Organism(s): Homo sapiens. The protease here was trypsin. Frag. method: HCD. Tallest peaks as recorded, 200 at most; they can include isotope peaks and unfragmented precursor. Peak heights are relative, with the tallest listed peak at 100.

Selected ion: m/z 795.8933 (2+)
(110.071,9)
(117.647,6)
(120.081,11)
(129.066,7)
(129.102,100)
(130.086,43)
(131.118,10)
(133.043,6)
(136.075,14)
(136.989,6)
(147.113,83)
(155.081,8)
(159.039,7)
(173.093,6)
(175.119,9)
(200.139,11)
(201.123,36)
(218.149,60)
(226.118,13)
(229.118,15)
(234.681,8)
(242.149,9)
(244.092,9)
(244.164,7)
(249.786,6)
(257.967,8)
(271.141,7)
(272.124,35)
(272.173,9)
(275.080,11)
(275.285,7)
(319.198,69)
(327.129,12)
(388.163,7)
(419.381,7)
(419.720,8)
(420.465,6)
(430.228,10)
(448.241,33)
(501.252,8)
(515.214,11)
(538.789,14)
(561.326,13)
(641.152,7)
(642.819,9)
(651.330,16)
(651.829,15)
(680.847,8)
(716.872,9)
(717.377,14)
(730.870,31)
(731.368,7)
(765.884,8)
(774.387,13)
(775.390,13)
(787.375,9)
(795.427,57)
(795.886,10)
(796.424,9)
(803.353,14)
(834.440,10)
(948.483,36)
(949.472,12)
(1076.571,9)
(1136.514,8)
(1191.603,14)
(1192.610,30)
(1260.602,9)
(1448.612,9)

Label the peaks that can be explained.
147.11 → y1 +K
218.15 → y2 +A
319.20 → y3 +T
448.24 → y4 +E
561.33 → y5 +L
834.44 → y7 +C(cam)L
948.48 → y8 +N
1076.57 → y9 +K
538.79 → y9++
1191.60 → y10 +D
716.87 → y12++ +LQ
159.04 → b1 +(carb)-D
272.12 → b2 +L
515.21 → b4 +QD
129.10 → y1-H2O
130.09 → y1-NH3
200.14 → y2-H2O
201.12 → y2-NH3
430.23 → y4-H2O
651.33 → y11-H2O++
787.38 → precursor-NH3++
155.08 → internal TA-H2O
173.09 → internal TA
242.15 → internal LQ
244.09 → internal QD
275.08 → internal NC(cam)
388.16 → internal NC(cam)L
501.25 → internal NC(cam)LL
133.04 → immonium C(cam)
651.83 → y11-H2O++ 13C
717.38 → y12++ 13C

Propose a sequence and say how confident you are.
(carb)-DLQDKNC(cam)LLETAK
Est. probability: 0.99

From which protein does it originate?
Rho-associated protein kinase 2 (ROCK2, O75116), residues 601 to 613.

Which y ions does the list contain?
y1, y2, y3, y4, y5, y7, y8, y9, y10 and y12.